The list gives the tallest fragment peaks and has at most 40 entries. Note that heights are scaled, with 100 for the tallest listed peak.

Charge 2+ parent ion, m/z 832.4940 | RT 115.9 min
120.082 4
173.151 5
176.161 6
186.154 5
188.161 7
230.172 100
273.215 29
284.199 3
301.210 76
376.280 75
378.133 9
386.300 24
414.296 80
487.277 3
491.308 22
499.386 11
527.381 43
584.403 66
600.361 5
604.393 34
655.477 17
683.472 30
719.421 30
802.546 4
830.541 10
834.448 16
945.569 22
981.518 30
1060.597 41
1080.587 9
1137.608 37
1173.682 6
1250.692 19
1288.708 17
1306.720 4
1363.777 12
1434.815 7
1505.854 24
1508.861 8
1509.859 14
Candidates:
* (+229.16)-ALLGVFDDIDK(+229.16), confident, 99%
Molecular formula: C71[13C]8H128N14[15N]2O22 | Calculated monoisotopic mass: 1662.9598 Da | Mass error: +8.2 ppm | Explained intensity: 91% | Bond coverage: 10 of 10 | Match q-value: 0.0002 | Species: Desulfitobacterium hafniense
Fragment ions:
- 120.082: F immonium
- 230.172: whole tag
- 273.215: a1+
- 284.199: int(LLG)
- 301.210: b1+
- 376.280: y1+
- 378.133: int(FDD)
- 386.300: a2+
- 414.296: b2+
- 491.308: y2+
- 499.386: a3+
- 527.381: b3+
- 584.403: b4+
- 604.393: y3+
- 655.477: a5+
- 683.472: b5+
- 719.421: y4+
- 802.546: a6+
- 830.541: b6+
- 834.448: y5+
- 945.569: b7+
- 981.518: y6+
- 1060.597: b8+
- 1080.587: y7+
- 1137.608: y8+
- 1173.682: b9+
- 1250.692: y9+
- 1288.708: b10+
- 1363.777: y10+

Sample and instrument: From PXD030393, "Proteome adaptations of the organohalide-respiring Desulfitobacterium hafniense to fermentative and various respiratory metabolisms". Source organism: Desulfitobacterium hafniense DCB-2. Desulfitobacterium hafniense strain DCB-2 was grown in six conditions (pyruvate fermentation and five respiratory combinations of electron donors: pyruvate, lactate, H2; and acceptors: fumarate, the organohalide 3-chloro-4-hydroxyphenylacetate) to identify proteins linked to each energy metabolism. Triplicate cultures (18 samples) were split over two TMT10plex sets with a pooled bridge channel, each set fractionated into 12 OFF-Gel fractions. Sample conditions: strain: DCB-2; material: cells; extract: OFF-Gel peptide fraction; fraction: 01. Digestion protease: trypsin. Instrument: Orbitrap Fusion Lumos (fragmentation by HCD).